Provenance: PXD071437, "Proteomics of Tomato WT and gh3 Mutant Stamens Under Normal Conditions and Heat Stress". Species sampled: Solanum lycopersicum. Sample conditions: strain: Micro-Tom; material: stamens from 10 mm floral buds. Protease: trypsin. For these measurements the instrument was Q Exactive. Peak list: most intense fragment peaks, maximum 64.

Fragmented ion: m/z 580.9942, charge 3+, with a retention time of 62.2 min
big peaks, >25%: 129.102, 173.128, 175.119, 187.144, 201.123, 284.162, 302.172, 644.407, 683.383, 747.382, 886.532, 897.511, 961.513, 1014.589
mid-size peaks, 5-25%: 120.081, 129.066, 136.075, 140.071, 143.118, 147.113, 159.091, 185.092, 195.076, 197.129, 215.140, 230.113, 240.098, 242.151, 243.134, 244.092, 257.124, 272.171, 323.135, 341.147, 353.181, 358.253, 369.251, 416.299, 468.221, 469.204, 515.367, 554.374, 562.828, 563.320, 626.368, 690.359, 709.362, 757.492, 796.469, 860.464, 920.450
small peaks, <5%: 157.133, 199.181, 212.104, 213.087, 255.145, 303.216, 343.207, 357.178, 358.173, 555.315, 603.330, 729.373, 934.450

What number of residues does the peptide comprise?
14 residues long.

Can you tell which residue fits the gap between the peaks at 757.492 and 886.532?
Delta = 129.040; match: glutamate (E) (residue mass 129.043).

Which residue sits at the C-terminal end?
Arginine [R].

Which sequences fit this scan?
QTQQLQQELEVLKR (0.99)

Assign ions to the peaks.
683.383 y11-H2O++ | 175.119 y1 | 644.407 y5 | 886.532 y7 | 1014.589 y8 | 757.492 y6 | 416.299 y3 | 515.367 y4 | 468.221 b4-H2O | 709.362 b6-H2O | 563.320 y9-NH3++ | 230.113 b2 | 469.204 b4-NH3 | 341.147 b3-NH3 | 562.828 y9-H2O++ | 212.104 b2-H2O | 358.173 b3 | 213.087 b2-NH3 | 303.216 y2

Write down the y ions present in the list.
y1, y2, y3, y4, y5, y6, y7 and y8.

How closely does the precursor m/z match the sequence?
Error +4.5 ppm vs. calculated m/z 580.9916.